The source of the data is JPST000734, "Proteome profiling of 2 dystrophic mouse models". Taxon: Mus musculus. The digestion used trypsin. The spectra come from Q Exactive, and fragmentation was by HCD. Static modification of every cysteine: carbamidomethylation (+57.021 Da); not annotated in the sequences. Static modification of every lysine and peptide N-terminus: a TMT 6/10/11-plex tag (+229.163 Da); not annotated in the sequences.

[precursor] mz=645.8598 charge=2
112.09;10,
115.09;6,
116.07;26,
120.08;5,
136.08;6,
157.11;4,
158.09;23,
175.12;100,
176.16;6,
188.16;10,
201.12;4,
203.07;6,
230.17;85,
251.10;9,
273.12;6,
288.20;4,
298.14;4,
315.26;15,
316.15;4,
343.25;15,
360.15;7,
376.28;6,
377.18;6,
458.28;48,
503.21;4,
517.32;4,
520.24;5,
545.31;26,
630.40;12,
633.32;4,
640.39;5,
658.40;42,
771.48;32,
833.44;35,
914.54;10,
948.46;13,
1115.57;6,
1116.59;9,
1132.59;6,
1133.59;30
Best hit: IDSLLE[+14.0157]SDR, 90%
Modifications: methylation on E6
Molecular formula: C52[13C]4H96N13[15N]O20
Calculated monoisotopic mass: 1289.7030 Da
Intensity explained: 82%
Bonds covered: 7 of 8
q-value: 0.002
Precursor neutral mass: 1289.705 Da
Residues whose order the peaks leave open: S7-D8
Peaks accounted for:
112.09  imm. R-NH3
157.11  y1-H2O
158.09  y1-NH3
175.12  y1
201.12  internal SL
203.07  internal DS
230.17  whole tag
273.12  y2-NH3
298.14  internal DSL-H2O
315.26  a1
316.15  internal DSL
343.25  b1
360.15  y3-NH3
377.18  y3
458.28  b2
503.21  y4-NH3
517.32  a3
520.24  y4
545.31  b3
630.40  a4
633.32  y5
640.39  b4-H2O
658.40  b4
771.48  b5
833.44  y7
914.54  b6
948.46  y8
1116.59  b8